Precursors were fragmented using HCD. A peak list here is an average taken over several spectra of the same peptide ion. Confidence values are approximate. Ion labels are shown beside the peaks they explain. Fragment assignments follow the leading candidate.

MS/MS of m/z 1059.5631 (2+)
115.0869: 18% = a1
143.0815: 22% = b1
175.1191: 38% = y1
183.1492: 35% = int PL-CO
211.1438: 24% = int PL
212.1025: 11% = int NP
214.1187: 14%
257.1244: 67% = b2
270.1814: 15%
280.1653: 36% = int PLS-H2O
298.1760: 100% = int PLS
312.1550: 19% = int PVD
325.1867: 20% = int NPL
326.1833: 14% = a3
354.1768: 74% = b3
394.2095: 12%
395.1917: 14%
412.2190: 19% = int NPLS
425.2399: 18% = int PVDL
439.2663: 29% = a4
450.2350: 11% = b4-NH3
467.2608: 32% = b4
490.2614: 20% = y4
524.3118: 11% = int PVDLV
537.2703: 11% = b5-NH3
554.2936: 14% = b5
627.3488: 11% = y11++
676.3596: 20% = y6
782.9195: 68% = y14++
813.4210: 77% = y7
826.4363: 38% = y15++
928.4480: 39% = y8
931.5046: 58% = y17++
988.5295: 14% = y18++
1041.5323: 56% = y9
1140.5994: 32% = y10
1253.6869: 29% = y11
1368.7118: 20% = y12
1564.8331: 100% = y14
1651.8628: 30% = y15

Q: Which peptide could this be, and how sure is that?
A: [+43.0058]-VNPLSPVDLVIDHSVTVDR
Confidence in the match: 0.99
Other contenders: none found

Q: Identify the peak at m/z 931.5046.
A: That's y17++ at m/z 931.5046, in other words the last 17 residues (PLSPVDLVIDHSVTVDR), charge 2+.

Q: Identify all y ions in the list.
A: y1, y4, y6, y7, y8, y9, y10, y11, y12, y14, y15, y17 and y18.